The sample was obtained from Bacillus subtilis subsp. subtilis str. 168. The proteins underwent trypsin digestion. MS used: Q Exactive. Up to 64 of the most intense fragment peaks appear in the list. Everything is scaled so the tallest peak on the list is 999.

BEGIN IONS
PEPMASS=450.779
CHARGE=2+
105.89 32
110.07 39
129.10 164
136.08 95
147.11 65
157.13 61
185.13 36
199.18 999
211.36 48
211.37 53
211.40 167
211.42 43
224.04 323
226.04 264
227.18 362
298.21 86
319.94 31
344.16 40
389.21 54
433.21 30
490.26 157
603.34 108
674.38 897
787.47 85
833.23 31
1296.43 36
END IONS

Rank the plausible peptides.
1) IIAITNQK | very high, 99%

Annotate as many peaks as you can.
129.10: y1-18
147.11: y1
157.13: int IA-28
185.13: int IA
199.18: a2
227.18: b2
298.21: b3
344.16: int TNQ
389.21: y3
490.26: y4
603.34: y5
674.38: y6
787.47: y7

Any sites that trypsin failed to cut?
No missed cleavages.

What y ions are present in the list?
y1, y3, y4, y5, y6 and y7.